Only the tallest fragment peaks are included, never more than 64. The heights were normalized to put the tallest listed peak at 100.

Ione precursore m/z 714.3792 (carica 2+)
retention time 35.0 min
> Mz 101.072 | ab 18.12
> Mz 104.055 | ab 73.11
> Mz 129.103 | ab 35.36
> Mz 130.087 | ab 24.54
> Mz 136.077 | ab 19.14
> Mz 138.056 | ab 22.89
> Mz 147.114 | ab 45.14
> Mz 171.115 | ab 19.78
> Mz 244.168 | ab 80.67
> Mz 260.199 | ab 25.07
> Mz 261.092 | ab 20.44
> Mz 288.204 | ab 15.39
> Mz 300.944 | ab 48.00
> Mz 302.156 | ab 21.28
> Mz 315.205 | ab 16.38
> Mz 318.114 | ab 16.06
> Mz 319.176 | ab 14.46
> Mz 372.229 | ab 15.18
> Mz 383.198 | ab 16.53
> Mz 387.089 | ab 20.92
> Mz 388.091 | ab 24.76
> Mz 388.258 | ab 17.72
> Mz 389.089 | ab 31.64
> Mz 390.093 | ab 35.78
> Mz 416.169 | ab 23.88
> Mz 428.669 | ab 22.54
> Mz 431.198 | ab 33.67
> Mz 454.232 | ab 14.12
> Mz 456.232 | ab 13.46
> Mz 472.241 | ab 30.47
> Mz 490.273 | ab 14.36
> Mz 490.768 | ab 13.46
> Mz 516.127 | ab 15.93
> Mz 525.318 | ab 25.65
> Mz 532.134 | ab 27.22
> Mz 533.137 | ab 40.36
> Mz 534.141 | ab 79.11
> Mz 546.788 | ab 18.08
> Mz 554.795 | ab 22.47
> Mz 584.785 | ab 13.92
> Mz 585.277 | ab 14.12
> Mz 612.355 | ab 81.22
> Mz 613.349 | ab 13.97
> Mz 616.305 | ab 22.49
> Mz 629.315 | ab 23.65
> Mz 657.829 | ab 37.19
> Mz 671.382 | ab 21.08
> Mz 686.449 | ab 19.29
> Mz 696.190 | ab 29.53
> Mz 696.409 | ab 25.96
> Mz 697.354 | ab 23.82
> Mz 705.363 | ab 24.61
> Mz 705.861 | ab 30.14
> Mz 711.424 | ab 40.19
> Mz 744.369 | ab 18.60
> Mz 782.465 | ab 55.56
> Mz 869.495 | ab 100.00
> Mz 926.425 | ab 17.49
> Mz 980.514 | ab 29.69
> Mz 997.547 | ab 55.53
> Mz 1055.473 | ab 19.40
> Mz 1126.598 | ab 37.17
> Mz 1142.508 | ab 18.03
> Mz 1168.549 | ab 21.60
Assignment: LGMEQSAVSHQLK
ID confidence: secure, 99%
Formula: C60H102N18O20S | Error: +14.0 ppm | Stretches of unproven order: none
Fragment annotation:
101.072,Q immonium
104.055,M immonium
129.103,y1-H2O
130.087,y1-NH3
147.114,y1
171.115,b2
260.199,y2
261.092,int ME
302.156,b3
318.114,int GME
388.258,y3
431.198,b4
490.273,y9-H2O²⁺
490.768,y9-NH3²⁺
525.318,y4
554.795,y10-H2O²⁺
584.785,b11²⁺
612.355,y5
629.315,y11²⁺
657.829,y12²⁺
705.363,parent-H2O²⁺
705.861,parent-NH3²⁺
711.424,y6
782.465,y7
869.495,y8
980.514,y9-NH3
997.547,y9
1126.598,y10
1168.549,b11

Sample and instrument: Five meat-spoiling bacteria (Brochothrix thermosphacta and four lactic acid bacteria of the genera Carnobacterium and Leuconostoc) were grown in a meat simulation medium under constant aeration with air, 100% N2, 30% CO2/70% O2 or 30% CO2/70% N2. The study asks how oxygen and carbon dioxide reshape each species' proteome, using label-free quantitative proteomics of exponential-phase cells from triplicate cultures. Conditions of this sample: material: bacterial cells; medium: meat simulation medium; time: exponential growth phase. Digest: trypsin. Run on Q Exactive HF-X, fragmented with HCD.